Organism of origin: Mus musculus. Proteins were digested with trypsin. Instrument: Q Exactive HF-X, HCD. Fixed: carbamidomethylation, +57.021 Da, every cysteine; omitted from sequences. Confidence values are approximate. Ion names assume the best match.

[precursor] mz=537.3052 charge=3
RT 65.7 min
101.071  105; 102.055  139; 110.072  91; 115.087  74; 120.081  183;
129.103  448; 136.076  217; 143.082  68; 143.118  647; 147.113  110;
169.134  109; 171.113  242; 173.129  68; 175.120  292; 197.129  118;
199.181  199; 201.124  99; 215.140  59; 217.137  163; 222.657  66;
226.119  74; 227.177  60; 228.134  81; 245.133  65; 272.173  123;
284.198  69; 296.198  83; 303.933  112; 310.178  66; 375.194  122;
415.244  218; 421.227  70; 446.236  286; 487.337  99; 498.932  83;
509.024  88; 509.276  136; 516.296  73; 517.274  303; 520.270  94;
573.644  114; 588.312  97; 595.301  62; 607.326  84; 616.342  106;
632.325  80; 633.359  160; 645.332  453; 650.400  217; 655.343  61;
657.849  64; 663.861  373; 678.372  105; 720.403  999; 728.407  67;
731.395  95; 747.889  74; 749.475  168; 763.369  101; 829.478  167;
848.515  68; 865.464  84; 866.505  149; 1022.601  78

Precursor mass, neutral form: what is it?
1608.894 Da, calculated as (m/z − 1.00728) × 3.

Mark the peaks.
102.055 is imm(E), 115.087 is internal-AA-CO, 143.082 is internal-AA, 143.118 is a2, 171.113 is b2, 175.120 is y1, 199.181 is internal-IL-CO, 227.177 is internal-IL, 228.134 is internal-VGA, 284.198 is b3, 446.236 is y4, 517.274 is y5, 588.312 is y6, 645.332 is y7, 655.343 is y13-NH3++, 663.861 is y13++, 720.403 is y14++, 866.505 is b8, 1022.601 is b10

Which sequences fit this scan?
1) GILLRPESVGAAAAER | almost certain

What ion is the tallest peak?
Ion y14++ is the peak at m/z 720.403: the last 14 residues (LLRPESVGAAAAER), charge 2+.

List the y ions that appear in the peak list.
y1, y4, y5, y6, y7, y13 and y14.